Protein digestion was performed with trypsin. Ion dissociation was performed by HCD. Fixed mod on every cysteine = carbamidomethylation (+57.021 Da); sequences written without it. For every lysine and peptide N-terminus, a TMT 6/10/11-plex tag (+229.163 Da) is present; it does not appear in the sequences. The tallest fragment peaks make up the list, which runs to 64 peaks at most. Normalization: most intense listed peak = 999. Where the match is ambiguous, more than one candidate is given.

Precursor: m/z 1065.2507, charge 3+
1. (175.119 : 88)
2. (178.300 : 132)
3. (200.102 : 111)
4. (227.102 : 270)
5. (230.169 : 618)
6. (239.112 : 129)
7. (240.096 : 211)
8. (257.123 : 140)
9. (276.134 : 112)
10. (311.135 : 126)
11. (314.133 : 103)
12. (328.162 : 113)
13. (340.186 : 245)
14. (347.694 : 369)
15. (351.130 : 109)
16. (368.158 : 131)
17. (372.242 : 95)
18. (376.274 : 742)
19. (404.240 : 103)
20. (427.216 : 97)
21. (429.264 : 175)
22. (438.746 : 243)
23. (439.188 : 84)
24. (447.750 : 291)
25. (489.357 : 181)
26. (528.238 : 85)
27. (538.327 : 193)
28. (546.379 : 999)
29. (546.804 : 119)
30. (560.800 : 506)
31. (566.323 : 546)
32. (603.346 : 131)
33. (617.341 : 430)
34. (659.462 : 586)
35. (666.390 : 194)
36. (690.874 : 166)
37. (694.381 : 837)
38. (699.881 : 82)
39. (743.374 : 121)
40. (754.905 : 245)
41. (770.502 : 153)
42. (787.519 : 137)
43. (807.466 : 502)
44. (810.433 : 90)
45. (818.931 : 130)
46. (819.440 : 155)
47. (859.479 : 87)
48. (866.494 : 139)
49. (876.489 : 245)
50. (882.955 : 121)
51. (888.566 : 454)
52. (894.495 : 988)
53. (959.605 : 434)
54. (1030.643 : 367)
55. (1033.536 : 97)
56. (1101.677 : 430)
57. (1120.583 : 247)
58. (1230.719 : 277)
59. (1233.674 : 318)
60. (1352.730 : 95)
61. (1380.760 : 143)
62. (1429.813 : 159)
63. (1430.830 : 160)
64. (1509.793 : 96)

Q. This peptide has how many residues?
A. 26 residues long.

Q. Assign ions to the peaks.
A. 200.10 is int(QA); 227.10 is int(PE); 230.17 is cleaved tag; 257.12 is int(QQ); 276.13 is int(FQ); 314.13 is int(SPE); 328.16 is int(QQA); 340.19 is int(PEL); 347.69 is b5^2+; 372.24 is b2; 376.27 is y1; 404.24 is b6^2+; 427.22 is int(LSPE); 429.26 is b3; 438.75 is b7-H2O^2+; 447.75 is b7^2+; 489.36 is y2; 538.33 is a4; 546.38 is y3; 560.80 is b9^2+; 566.32 is b4; 617.34 is b10^2+; 659.46 is y4; 666.39 is a5; 690.87 is b11^2+; 694.38 is b5; 743.37 is int(PELFQQ); 754.91 is b12^2+; 770.50 is y5-NH3; 787.52 is y5; 807.47 is b6; 818.93 is b13^2+; 819.44 is b13^2+ iso1; 876.49 is b7-H2O; 882.96 is b14^2+; 888.57 is y6; 894.50 is b7; 959.61 is y7; 1030.64 is y8; 1101.68 is y9; 1120.58 is b9; 1230.72 is y10; 1233.67 is b10; 1429.81 is y12

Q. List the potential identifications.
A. AAGHQLSPELFQQQAQEAAATQLGLK
Probability: 99%

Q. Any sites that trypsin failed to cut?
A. The peptide contains none.

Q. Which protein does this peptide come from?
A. Protoporphyrinogen oxidase (Ppox, P51175, Mus musculus), residues 379 to 404.

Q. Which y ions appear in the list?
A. y1, y2, y3, y4, y5, y6, y7, y8, y9, y10 and y12.